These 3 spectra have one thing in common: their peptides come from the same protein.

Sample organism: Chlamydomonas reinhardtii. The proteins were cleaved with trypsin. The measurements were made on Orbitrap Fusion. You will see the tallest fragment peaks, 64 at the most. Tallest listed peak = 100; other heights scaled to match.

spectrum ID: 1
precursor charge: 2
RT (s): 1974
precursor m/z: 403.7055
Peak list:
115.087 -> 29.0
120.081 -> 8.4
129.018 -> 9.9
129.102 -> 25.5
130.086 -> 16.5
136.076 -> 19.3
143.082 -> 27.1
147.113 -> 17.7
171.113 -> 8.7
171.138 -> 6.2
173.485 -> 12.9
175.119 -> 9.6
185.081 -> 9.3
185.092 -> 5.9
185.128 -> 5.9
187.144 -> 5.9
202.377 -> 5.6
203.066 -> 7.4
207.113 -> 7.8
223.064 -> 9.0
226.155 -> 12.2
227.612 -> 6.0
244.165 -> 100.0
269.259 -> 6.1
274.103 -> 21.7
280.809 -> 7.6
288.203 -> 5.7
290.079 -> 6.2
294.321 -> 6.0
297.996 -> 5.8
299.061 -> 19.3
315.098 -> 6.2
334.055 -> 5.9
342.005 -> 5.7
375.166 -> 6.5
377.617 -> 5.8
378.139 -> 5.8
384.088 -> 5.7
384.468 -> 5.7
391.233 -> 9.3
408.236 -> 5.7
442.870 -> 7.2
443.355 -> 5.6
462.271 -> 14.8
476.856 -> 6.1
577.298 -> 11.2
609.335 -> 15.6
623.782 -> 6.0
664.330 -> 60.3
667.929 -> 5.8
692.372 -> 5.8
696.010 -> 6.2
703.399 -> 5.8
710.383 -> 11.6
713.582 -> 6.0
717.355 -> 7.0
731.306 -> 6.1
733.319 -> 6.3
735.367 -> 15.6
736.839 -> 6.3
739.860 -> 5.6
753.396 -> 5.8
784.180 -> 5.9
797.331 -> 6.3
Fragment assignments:
244.17,y2
664.33,y6
115.09,a2
143.08,b2
129.10,y1-18
274.10,internal-ASD
147.11,y1
130.09,y1-17
735.37,y7
462.27,y4
226.16,y2-18
577.30,y5
391.23,y3
120.08,imm F
203.07,internal-SD
717.36,y7-18
Putative peptide: AASDAFPK
Confidence in the match: 0.99

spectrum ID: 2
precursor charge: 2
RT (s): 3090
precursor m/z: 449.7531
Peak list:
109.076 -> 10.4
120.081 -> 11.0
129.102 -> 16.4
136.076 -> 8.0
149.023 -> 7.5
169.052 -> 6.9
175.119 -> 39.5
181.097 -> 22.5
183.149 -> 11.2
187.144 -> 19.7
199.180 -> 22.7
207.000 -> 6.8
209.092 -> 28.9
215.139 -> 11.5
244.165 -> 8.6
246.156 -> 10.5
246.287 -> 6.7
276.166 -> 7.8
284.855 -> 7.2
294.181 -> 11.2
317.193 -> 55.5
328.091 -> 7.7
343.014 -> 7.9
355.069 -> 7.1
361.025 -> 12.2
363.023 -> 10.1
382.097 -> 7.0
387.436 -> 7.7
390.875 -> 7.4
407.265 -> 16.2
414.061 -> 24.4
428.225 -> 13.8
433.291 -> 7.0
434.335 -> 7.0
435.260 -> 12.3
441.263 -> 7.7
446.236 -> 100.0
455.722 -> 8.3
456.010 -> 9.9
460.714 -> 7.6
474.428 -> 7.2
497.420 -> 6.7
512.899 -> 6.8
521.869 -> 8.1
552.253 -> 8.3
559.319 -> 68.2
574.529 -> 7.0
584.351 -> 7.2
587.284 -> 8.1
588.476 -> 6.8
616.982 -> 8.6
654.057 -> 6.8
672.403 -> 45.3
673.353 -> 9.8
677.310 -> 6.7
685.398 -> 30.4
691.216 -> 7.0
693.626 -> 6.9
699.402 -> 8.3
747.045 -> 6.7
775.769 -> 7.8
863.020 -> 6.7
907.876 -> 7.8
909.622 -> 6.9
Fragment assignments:
446.24,y4
559.32,y5
317.19,y3
672.40,y6
175.12,y1
209.09,b2-18
428.23,y4-18
435.26,b4-18
246.16,y2
Putative peptide: EPLLEAAR
Confidence in the match: 0.99

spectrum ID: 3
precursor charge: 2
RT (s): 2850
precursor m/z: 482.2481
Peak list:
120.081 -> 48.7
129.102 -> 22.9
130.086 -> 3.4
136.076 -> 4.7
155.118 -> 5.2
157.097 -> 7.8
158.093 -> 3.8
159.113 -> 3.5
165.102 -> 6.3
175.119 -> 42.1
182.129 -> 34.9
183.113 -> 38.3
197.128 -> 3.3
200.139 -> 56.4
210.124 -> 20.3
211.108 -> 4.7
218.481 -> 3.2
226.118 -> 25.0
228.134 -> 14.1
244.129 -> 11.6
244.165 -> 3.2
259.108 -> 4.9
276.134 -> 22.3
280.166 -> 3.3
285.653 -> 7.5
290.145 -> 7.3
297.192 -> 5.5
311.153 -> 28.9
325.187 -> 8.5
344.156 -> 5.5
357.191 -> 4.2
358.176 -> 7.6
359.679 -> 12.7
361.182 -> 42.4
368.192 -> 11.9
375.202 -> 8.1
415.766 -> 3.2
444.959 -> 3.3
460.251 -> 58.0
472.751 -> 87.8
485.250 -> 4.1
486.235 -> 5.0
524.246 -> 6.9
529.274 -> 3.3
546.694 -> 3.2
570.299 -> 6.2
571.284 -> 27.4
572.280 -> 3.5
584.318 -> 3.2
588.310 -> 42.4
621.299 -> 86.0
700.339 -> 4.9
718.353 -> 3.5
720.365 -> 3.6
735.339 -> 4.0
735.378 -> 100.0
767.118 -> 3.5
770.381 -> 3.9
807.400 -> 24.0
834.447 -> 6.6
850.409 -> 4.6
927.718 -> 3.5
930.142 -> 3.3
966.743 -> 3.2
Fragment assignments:
621.30,y5
175.12,y1
311.15,y5^2
226.12,b3-18
807.40,y7
129.10,a2
244.13,b3
325.19,b4-18
157.10,b2
524.25,y4
136.08,imm Y
158.09,y1-17
720.37,y6
Putative peptide: GVSVPGYER
Confidence in the match: 0.95
Next best: GVSVPYGER (0.05)

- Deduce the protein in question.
  methylmalonate-semialdehyde dehydrogenase (CoA acylating) (CHLRE_16g675650v5, A8J3L9).

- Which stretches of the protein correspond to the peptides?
  AASDAFPK (81-88), EPLLEAAR (331-338), GVSVPGYER (384-392).

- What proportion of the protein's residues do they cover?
  They account for 25 of the protein's 553 residues (5%).